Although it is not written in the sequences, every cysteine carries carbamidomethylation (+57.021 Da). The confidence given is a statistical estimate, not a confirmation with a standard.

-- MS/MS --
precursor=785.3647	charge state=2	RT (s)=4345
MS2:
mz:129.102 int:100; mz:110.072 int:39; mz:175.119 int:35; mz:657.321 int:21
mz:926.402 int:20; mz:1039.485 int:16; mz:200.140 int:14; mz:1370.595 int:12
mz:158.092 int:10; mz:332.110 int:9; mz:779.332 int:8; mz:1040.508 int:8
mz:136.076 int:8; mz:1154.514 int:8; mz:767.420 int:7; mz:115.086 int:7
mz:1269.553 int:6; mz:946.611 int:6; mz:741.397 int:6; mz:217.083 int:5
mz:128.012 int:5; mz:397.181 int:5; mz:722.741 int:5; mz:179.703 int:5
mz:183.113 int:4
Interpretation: AKTDDIFMSEQER - confident, 99%
Error: +0.5 ppm
Matched intensity: 38%
Backbone bonds with an ion: 7 of 12
Protein's organism: Chlamydomonas reinhardtii
Neutral mass: 1568.715 Da
Order not shown by the fragments: A1-K2, M8-E12
Peak identities:
175.119,y1
926.402,y7
1039.485,y8
200.140,b2
1370.595,y11
158.092,y1-NH3
332.110,TDD internal
779.332,y6
1154.514,y9
1269.553,y10
183.113,b2-NH3

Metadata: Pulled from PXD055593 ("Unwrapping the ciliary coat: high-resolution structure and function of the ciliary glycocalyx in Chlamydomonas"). Species sampled: Chlamydomonas reinhardtii. Cleaved with trypsin. Recorded with HCD fragmentation (instrument: Q Exactive HF).